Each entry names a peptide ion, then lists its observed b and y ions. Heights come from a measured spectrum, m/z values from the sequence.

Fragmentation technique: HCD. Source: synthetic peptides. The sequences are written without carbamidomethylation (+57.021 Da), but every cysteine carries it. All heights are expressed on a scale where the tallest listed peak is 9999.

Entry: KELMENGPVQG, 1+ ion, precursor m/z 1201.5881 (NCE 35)
(631.312,9999) <b5>
(802.376,7201) <b7>
(204.098,7099) <y2>
(400.219,7099) <y4>
(745.355,6899) <b6>
(998.498,6601) <b9>
(457.241,5800) <y5>
(502.269,4499) <b4>
(1126.556,3798) <b10>
(371.229,3300) <b3>
(258.145,3200) <b2>
(700.326,3200) <y7>
(571.283,2900) <y6>
(899.429,1700) <b8>
(831.367,800) <y8>
(303.166,600) <y3>
(944.451,500) <y9>

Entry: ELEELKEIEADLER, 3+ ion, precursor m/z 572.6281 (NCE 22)
(603.310,9999) <y5>
(737.375,9999) <y12²⁺>
(732.352,6401) <y6>
(532.273,5497) <y4>
(551.791,4599) <y9²⁺>
(672.854,4499) <y11²⁺>
(608.333,4399) <y10²⁺>
(417.246,2300) <y3>
(243.134,2199) <b2>
(302.158,2099) <y5²⁺>
(304.162,1700) <y2>
(366.680,1100) <y6²⁺>
(423.222,1000) <y7²⁺>
(871.441,900) <b7>
(372.177,700) <b3>
(175.119,500) <y1>
(557.287,500) <b9²⁺>
(742.398,500) <b6>
(845.436,500) <y7>
(266.640,400) <y4²⁺>
(793.917,400) <y13²⁺>
(974.479,300) <y8>
(984.525,300) <b8>
(436.224,200) <b7²⁺>
(492.766,200) <b8²⁺>
(501.219,200) <b4>
(592.806,200) <b10²⁺>
(614.303,200) <b5>
(650.319,200) <b11²⁺>
(1113.567,200) <b9>
(209.126,100) <y3²⁺>

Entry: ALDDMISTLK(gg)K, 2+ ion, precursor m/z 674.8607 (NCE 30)
(690.414,9999) <y5>
(803.499,5400) <y6>
(1164.593,4399) <y9>
(185.128,2700) <b2>
(389.251,2400) <y2>
(1049.566,2300) <y8>
(546.223,2199) <b5>
(415.182,2099) <b4>
(934.539,1800) <y7>
(300.155,1700) <b3>
(603.382,1700) <y4>
(502.335,1100) <y3>
(147.113,900) <y1>
(659.307,600) <b6>
(639.342,500) <y10²⁺>
(582.800,400) <y9²⁺>
(467.773,100) <y7²⁺>
(525.287,100) <y8²⁺>
(746.339,100) <b7>
(1202.609,100) <b10>

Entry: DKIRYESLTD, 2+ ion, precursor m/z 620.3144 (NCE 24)
(553.796,9999) <b9²⁺>
(235.092,9501) <y2>
(503.272,4799) <b8²⁺>
(1005.536,3000) <b8>
(562.801,1600) <y9²⁺>
(805.420,800) <b6>
(244.129,700) <b2>
(446.730,700) <b7²⁺>
(134.045,600) <y1>
(892.452,600) <b7>
(996.500,600) <y8>
(348.177,500) <y3>
(357.213,400) <b3>
(435.209,400) <y4>
(513.314,400) <b4>
(883.416,400) <y7>
(403.214,200) <b6²⁺>
(676.378,200) <b5>
(1106.584,200) <b9>

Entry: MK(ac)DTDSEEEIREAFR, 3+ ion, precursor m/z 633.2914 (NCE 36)
(798.860,9999) <y13²⁺>
(633.310,6000) <y10²⁺>
(741.347,5800) <y12²⁺>
(883.913,3300) <y14²⁺>
(175.119,1700) <y1>
(396.230,1300) <y6²⁺>
(690.823,1300) <y11²⁺>
(525.272,1100) <y8²⁺>
(302.153,800) <b2>
(393.224,700) <y3>
(460.751,600) <y7²⁺>
(522.267,500) <y4>
(417.180,400) <b3>
(589.794,300) <y9²⁺>
(209.094,100) <b3²⁺>
(322.187,100) <y2>